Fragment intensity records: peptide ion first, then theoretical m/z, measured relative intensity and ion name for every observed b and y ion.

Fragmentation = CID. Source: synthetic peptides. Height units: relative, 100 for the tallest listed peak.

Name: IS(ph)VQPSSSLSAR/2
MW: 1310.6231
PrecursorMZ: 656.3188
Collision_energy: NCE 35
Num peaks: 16
281.090 3 b2
333.188 5 y3
380.158 2 b3
402.714 2 y8(2+)
446.272 3 y4
466.743 4 y9(2+)
508.217 31 b4
516.278 4 y10(2+)
533.304 5 y5
599.777 2 y11(2+)
620.336 3 y6
692.302 1 b6
707.368 1 y7
804.421 100 y8
932.480 11 y9
1031.548 4 y10

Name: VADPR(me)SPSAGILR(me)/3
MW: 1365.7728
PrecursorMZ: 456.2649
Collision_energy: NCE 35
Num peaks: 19
171.113 8 b2
286.140 11 b3
302.219 2 y2
364.227 11 y7(2+)
369.201 1 b7(2+)
407.743 2 y8(2+)
412.717 3 b8(2+)
415.303 1 y3
448.235 2 b9(2+)
472.324 5 y4
476.746 2 b10(2+)
533.288 1 b11(2+)
541.327 100 y10(2+)
543.361 3 y5
589.830 4 b12(2+)
598.841 63 y11(2+)
630.393 1 y6
634.359 18 y12(2+)
727.446 6 y7

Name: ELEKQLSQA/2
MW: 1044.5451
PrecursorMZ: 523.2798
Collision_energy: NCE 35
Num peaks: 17
218.114 23 y2
243.134 9 b2
305.146 64 y3
314.669 9 b5(2+)
372.177 5 b3
402.217 5 y7(2+)
414.727 32 b7(2+)
418.230 14 y4
458.759 9 y8(2+)
478.756 82 b8(2+)
500.271 32 b4
546.288 9 y5
628.330 5 b5
674.383 14 y6
741.414 18 b6
803.426 14 y7
828.446 100 b7

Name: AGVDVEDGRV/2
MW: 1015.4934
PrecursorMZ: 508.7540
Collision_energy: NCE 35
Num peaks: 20
228.134 10 b3
274.187 2 y2
331.209 13 y3
337.677 1 y6(2+)
343.161 29 b4
395.190 3 y7(2+)
442.230 43 b5
444.725 26 y8(2+)
446.236 27 y4
450.215 44 b9(2+)
473.235 7 y9(2+)
571.272 11 b6
575.278 100 y5
674.347 34 y6
686.299 9 b7
743.321 1 b8
789.374 63 y7
888.442 2 y8
899.422 8 b9
945.464 1 y9

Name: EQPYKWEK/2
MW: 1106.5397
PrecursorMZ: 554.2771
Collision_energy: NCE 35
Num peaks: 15
258.108 18 b2
276.155 3 y2
416.703 7 b6(2+)
425.727 44 y6(2+)
462.235 19 y3
481.224 34 b7(2+)
489.756 14 y7(2+)
518.225 9 b4
590.330 6 y4
646.320 1 b5
753.393 6 y5
832.399 4 b6
850.446 100 y6
961.441 6 b7
978.504 1 y7

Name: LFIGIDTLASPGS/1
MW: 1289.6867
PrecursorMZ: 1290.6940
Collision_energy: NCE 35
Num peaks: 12
544.349 2 b5
632.325 2 y7
659.376 4 b6
747.352 2 y8
760.424 14 b7
873.508 23 b8
917.457 3 y10
944.545 35 b9
1030.542 9 y11
1031.577 100 b10
1128.630 2 b11
1185.651 10 b12

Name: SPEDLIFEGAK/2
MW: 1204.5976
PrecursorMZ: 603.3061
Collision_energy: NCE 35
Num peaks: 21
185.092 5 b2
275.171 11 y3
276.145 3 y5(2+)
314.135 9 b3
389.229 2 y7(2+)
404.214 16 y4
429.162 22 b4
446.742 2 y8(2+)
511.264 8 y9(2+)
542.246 35 b5
551.282 91 y5
559.790 100 y10(2+)
655.330 20 b6
664.366 70 y6
777.451 36 y7
802.398 8 b7
892.477 48 y8
931.441 8 b8
988.462 2 b9
1021.520 36 y9
1059.499 7 b10

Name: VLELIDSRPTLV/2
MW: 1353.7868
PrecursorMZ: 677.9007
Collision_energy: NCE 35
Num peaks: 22
213.160 4 b2
231.170 3 y2
342.202 11 b3
429.271 71 y4
455.286 21 b4
463.769 1 b8(2+)
562.819 12 b10(2+)
568.370 24 b5
571.824 8 y10(2+)
585.372 17 y5
619.361 39 b11(2+)
628.366 4 y11(2+)
672.404 5 y6
683.397 2 b6
770.429 8 b7
787.431 62 y7
900.515 32 y8
926.531 100 b8
1013.599 15 y9
1124.631 12 b10
1142.642 12 y10
1237.715 2 b11

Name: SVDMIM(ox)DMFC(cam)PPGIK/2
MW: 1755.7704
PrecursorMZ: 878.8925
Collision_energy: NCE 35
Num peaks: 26
302.135 4 b3
414.271 6 y4
433.175 5 b4
511.324 100 y5
546.259 4 b5
606.267 1 y10(2+)
662.809 3 y11(2+)
671.354 47 y6
693.295 4 b6
728.329 11 y12(2+)
785.842 17 y13(2+)
808.322 5 b7
818.423 27 y7
835.376 4 y14(2+)
939.362 10 b8
949.463 15 y8
1064.490 22 y9
1086.430 12 b9
1211.526 38 y10
1246.461 62 b10
1324.610 11 y11
1343.514 1 b11
1455.650 4 y12
1497.588 2 b13
1570.677 2 y13
1610.672 9 b14

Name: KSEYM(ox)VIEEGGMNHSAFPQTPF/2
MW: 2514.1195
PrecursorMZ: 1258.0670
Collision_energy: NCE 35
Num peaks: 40
364.187 3 y3
508.240 1 b4
589.298 41 y5
655.276 1 b5
736.366 17 y6
754.344 4 b6
811.353 1 b14(2+)
854.869 4 b15(2+)
867.428 12 b7
881.399 4 y16(2+)
890.387 5 b16(2+)
894.436 4 y8
930.933 3 y17(2+)
963.922 14 b17(2+)
996.471 12 b8
1004.451 3 y18(2+)
1012.448 4 b18(2+)
1031.495 10 y9
1076.477 28 b19(2+)
1085.982 18 y19(2+)
1125.513 19 b9
1127.001 100 b20(2+)
1145.537 10 y10
1175.528 23 b21(2+)
1182.535 5 b10
1194.020 13 y21(2+)
1239.556 28 b11
1276.578 3 y11
1333.599 6 y12
1370.597 6 b12
1390.621 22 y13
1484.640 8 b13
1519.663 13 y14
1621.698 13 b14
1648.706 18 y15
1708.731 6 b15
1761.790 14 y16
1779.768 17 b16
1860.859 3 y17
1926.836 91 b17

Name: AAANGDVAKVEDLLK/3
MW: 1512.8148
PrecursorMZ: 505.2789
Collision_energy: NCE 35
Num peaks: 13
373.281 1 y3
399.709 1 b9(2+)
449.243 1 b10(2+)
458.279 2 y8(2+)
488.308 2 y4
565.327 3 y10(2+)
617.350 4 y5
627.820 1 b13(2+)
650.859 9 y12(2+)
684.362 1 b14(2+)
686.378 100 y13(2+)
716.419 4 y6
721.896 5 y14(2+)

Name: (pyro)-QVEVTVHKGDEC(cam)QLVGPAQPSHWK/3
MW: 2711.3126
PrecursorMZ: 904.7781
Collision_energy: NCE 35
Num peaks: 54
333.192 3 y2
340.150 7 b3
388.701 1 b7(2+)
439.219 8 b4
452.748 2 b8(2+)
470.251 3 y3
475.746 6 y8(2+)
481.259 2 b9(2+)
504.257 8 y9(2+)
538.772 2 b10(2+)
540.266 11 b5
553.791 3 y10(2+)
557.283 2 y4
603.293 3 b11(2+)
610.333 3 y11(2+)
639.335 2 b6
654.336 33 y5
674.362 3 y12(2+)
683.309 4 b12(2+)
747.338 11 b13(2+)
754.377 7 y13(2+)
776.394 12 b7
782.394 7 y6
803.880 13 b14(2+)
818.899 6 y14(2+)
853.432 35 y7
876.412 9 y15(2+)
881.925 7 b16(2+)
930.451 4 b17(2+)
950.484 44 y8
961.510 6 b9
965.970 3 b18(2+)
968.970 9 y17(2+)
1007.506 100 y9
1029.999 9 b19(2+)
1037.500 25 y18(2+)
1076.537 14 b10
1078.526 5 b20(2+)
1087.034 4 y19(2+)
1106.574 35 y10
1122.042 1 b21(2+)
1137.558 15 y20(2+)
1190.571 14 b22(2+)
1205.580 5 b11
1219.658 11 y11
1251.613 2 y22(2+)
1283.611 4 b23(2+)
1347.717 1 y12
1365.610 2 b12
1493.669 2 b13
1606.753 2 b14
1636.790 1 y14
1705.821 3 b15
1762.843 1 b16

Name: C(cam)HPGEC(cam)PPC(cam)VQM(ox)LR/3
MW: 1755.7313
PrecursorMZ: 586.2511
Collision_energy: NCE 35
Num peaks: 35
175.119 3 y1
218.123 2 y3(2+)
226.589 2 b4(2+)
282.152 2 y4(2+)
288.203 6 y2
298.097 7 b2
331.686 16 y5(2+)
371.126 10 b6(2+)
395.150 3 b3
411.702 2 y6(2+)
419.652 14 b7(2+)
435.238 12 y3
452.171 1 b4
460.228 9 y7(2+)
468.179 13 b8(2+)
508.754 100 y8(2+)
548.194 42 b9(2+)
563.297 44 y4
581.214 3 b5
597.728 22 b10(2+)
653.291 3 y10(2+)
661.757 9 b11(2+)
662.365 40 y5
730.328 17 y12(2+)
735.275 17 b12(2+)
741.244 58 b6
791.817 14 b13(2+)
798.858 2 y13(2+)
822.396 12 y6
838.297 3 b7
919.449 24 y7
935.350 2 b8
1016.502 4 y8
1095.380 2 b9
1194.449 1 b10

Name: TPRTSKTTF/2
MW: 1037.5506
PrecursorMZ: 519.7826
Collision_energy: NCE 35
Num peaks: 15
166.086 9 y1
267.134 36 y2
336.195 12 b6(2+)
342.682 6 y6(2+)
355.209 9 b3
386.719 18 b7(2+)
420.732 9 y7(2+)
437.243 88 b8(2+)
456.257 12 b4
469.259 6 y8(2+)
496.277 100 y4
543.289 6 b5
671.383 97 b6
684.356 9 y6
772.431 15 b7